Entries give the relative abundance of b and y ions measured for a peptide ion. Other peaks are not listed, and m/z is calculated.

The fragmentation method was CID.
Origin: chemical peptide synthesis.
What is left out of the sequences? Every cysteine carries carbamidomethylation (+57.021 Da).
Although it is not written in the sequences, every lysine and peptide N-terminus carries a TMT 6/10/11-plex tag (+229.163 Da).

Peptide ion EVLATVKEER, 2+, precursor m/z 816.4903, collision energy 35
  304.16   368 <y2>
  359.21   824 <b1>
  433.20   53 <y3>
  458.28   736 <b2>
  495.79   18 <y6^2>
  531.31   35 <y7^2>
  571.37   683 <b3>
  587.85   105 <y8^2>
  600.39   123 <b7^2>
  637.39   526 <y9^2>
  642.40   491 <b4>
  664.91   245 <b8^2>
  729.43   789 <b9^2>
  743.45   245 <b5>
  790.46   368 <y4>
  842.52   105 <b6>
  889.53   280 <y5>
  990.58   561 <y6>
  1061.62   999 <y7>
  1174.70   946 <y8>
  1199.78   158 <b7>
  1273.77   701 <y9>
  1328.82   719 <b8>
  1457.86   648 <b9>

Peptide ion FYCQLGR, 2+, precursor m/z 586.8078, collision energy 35
  175.12   110 <y1>
  232.14   50 <y2>
  345.22   80 <y3>
  377.24   420 <b1>
  473.28   110 <y4>
  540.30   529 <b2>
  633.31   300 <y5>
  700.33   350 <b3>
  796.38   969 <y6>
  828.39   999 <b4>
  941.48   639 <b5>
  998.50   579 <b6>

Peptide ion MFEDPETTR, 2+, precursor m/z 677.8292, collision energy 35
  603.31   20 <y5>
  637.32   50 <b3>
  718.34   20 <y6>
  752.35   999 <b4>
  978.44   40 <b6>
  994.45   30 <y8>

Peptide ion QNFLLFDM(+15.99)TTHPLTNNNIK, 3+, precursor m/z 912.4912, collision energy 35
  376.28   227 <y1>
  489.36   91 <y2>
  571.84   182 <y8^2>
  603.40   45 <y3>
  619.34   45 <b3>
  640.37   136 <y9^2>
  717.45   91 <y4>
  732.42   182 <b4>
  797.40   318 <b11^2>
  814.93   182 <y12^2>
  831.49   136 <y5>
  845.51   182 <b5>
  845.93   45 <b12^2>
  902.47   91 <b13^2>
  932.54   136 <y6>
  992.58   136 <b6>
  1107.60   227 <b7>
  1124.06   91 <b17^2>
  1142.67   999 <y8>
  1180.60   136 <b18^2>
  1189.62   45 <y18^2>
  1279.73   91 <y9>
  1355.69   45 <b9>
  1456.73   91 <b10>

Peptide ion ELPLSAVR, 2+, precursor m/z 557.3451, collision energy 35
  175.12   280 <y1>
  274.19   30 <y2>
  345.22   50 <y3>
  359.21   709 <b1>
  432.26   60 <y4>
  472.30   859 <b2>
  545.34   30 <y5>
  569.35   50 <b3>
  642.39   999 <y6>
  682.43   330 <b4>
  755.48   699 <y7>
  769.47   330 <b5>
  840.50   819 <b6>
  939.57   589 <b7>

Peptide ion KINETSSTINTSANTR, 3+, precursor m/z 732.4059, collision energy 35
  276.17   43 <y2>
  294.22   57 <b1^2>
  350.76   57 <b2^2>
  390.21   43 <y3>
  407.78   357 <b3^2>
  461.25   200 <y4>
  472.30   899 <b4^2>
  522.83   628 <b5^2>
  548.28   314 <y5>
  566.34   485 <b6^2>
  576.29   14 <y11^2>
  587.43   157 <b1>
  609.86   757 <b7^2>
  649.33   385 <y6>
  660.38   985 <b8^2>
  691.33   29 <y13^2>
  700.51   257 <b2>
  716.92   471 <b9^2>
  748.35   43 <y14^2>
  763.37   999 <y7>
  773.95   414 <b10^2>
  814.56   43 <b3>
  824.47   214 <b11^2>
  867.99   214 <b12^2>
  876.45   528 <y8>
  903.50   86 <b13^2>
  943.60   114 <b4>
  960.53   214 <b14^2>
  977.50   342 <y9>
  1011.05   414 <b15^2>
  1044.65   57 <b5>
  1064.53   314 <y10>
  1131.68   43 <b6>
  1151.57   342 <y11>
  1218.71   29 <b7>
  1252.61   271 <y12>
  1319.76   29 <b8>
  1381.66   57 <y13>
  1432.84   29 <b9>
  1495.70   43 <y14>
  1608.78   29 <y15>

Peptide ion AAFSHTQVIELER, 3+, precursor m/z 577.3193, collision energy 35
  175.12   110 <y1>
  273.65   10 <y4^2>
  301.21   40 <b1>
  304.16   50 <y2>
  330.19   20 <y5^2>
  372.24   360 <b2>
  417.25   320 <y3>
  422.73   599 <b6^2>
  486.76   450 <b7^2>
  494.28   80 <y8^2>
  519.31   200 <b3>
  536.29   999 <b8^2>
  546.29   310 <y4>
  562.81   200 <y9^2>
  592.83   160 <b9^2>
  606.34   539 <b4>
  657.36   460 <b10^2>
  659.37   959 <y5>
  713.90   140 <b11^2>
  715.38   110 <y12^2>
  743.40   290 <b5>
  758.44   699 <y6>
  778.42   140 <b12^2>
  844.45   50 <b6>
  886.50   490 <y7>
  987.55   300 <y8>

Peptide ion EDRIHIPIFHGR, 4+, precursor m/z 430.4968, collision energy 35
  175.12   30 <y1>
  185.10   100 <y3^2>
  232.14   130 <y2>
  258.64   110 <y4^2>
  294.17   20 <b5^3>
  315.18   40 <y5^2>
  331.86   40 <b6^3>
  359.21   90 <b1>
  363.71   400 <y6^2>
  364.21   460 <b7^3>
  369.20   400 <y3>
  372.22   20 <b4^2>
  401.91   150 <b8^3>
  415.92   80 <y10^3>
  420.25   60 <y7^2>
  440.75   609 <b5^2>
  450.93   20 <b9^3>
  454.26   30 <y11^3>
  474.24   80 <b2>
  488.78   80 <y8^2>
  496.62   160 <b10^3>
  497.29   999 <b6^2>
  515.62   20 <b11^3>
  516.27   609 <y4>
  545.81   90 <b7^2>
  602.36   490 <b8^2>
  629.35   60 <y5>
  630.34   20 <b3>
  675.89   290 <b9^2>
  726.40   110 <y6>

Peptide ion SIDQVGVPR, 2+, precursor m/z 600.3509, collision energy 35
  175.12   20 <y1>
  272.17   80 <y2>
  317.20   80 <b1>
  371.24   20 <y3>
  428.26   70 <y4>
  430.29   60 <b2>
  527.33   70 <y5>
  545.31   999 <b3>
  655.39   909 <y6>
  673.37   130 <b4>
  770.42   100 <y7>
  772.44   90 <b5>
  829.46   250 <b6>
  883.50   90 <y8>
  928.53   350 <b7>
  1025.58   40 <b8>